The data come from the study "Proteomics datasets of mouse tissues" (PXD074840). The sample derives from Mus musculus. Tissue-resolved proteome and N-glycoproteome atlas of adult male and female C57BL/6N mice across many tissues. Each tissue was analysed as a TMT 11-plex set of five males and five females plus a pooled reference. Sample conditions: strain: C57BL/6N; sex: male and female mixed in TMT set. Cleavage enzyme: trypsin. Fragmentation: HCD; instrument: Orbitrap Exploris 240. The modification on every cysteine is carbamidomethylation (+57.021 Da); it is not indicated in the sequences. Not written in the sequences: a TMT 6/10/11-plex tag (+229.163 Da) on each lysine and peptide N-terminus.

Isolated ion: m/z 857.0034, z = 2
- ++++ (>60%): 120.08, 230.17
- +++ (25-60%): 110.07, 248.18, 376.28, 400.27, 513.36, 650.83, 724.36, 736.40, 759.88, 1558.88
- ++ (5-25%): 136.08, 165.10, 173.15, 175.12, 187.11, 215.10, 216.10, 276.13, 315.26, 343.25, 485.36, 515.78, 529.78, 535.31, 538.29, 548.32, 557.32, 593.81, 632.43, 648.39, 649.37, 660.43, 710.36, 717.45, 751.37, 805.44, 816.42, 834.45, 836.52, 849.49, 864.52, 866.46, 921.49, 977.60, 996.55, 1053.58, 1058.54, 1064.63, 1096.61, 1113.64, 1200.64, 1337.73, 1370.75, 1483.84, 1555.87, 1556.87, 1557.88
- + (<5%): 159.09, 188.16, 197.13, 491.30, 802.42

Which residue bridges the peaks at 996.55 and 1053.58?
The gap comes to 57.03. The residue that fits is glycine (G), residue mass 57.02.

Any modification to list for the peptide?
None to report.

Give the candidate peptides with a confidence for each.
LGIFGFLSTGDK
Posterior probability: 99%

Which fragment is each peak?
120.08 = immonium F, 230.17 = whole tag, 315.26 = a1, 343.25 = b1, 376.28 = y1, 400.27 = b2, 485.36 = a3, 491.30 = y2, 513.36 = b3, 548.32 = y3, 632.43 = a4, 649.37 = y4, 660.43 = b4, 717.45 = b5, 736.40 = y5, 836.52 = a6, 849.49 = y6, 864.52 = b6, 977.60 = b7, 996.55 = y7, 1053.58 = y8, 1064.63 = b8, 1200.64 = y9, 1337.73 = b11, 1370.75 = y11